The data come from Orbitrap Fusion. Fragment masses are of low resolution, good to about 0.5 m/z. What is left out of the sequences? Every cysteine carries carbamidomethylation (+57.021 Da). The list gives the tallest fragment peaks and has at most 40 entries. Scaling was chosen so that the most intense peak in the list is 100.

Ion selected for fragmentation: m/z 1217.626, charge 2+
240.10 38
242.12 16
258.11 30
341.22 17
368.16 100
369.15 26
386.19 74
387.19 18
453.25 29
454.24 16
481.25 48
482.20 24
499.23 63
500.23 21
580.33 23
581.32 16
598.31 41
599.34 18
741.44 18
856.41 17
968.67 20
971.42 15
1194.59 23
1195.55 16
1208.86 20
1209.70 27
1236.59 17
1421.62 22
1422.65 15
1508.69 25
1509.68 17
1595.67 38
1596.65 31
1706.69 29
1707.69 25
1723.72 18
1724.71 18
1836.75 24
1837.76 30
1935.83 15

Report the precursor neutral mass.
Result 2433.237 Da; calc: (m/z − 1.00728) × 2.

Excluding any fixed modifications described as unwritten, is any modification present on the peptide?
Yes, record a heavy SILAC label on K14 and a heavy SILAC label on K22.

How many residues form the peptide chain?
It has 22 residues.

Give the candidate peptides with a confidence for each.
EQQIVIQSSGGLSK[Label:13C(6)15N(2)]DDIENMVK[Label:13C(6)15N(2)]
Match probability: 99%

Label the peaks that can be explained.
368.16 b3-18 or y3-17; 386.19 b3; 499.23 y4 or b4; 481.25 y4-18 or b4-18; 598.31 b5; 1595.67 y15; 240.10 b2-18; 1596.65 y15 13C; 1837.76 y17 13C; 258.11 b2; 1706.69 y16-17; 1707.69 y16-17 13C; 1508.69 y14; 1836.75 y17; 1194.59 y10; 580.33 b5-18; 1421.62 y13; 1208.86 precursor-18^2; 968.67 y18^2 or b18^2; 1723.72 y16; 599.34 b5 13C; 1724.71 y16 13C; 741.44 y6; 387.19 b3 13C; 856.41 y7; 1509.68 y14 13C; 1195.55 y10 13C; 1422.65 y13 13C; 1935.83 y18 or b18; 971.42 y8

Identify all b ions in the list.
b2, b3 and b5.

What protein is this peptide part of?
Stress-70 protein, mitochondrial (HSPA9, P38646), residues 542 to 563.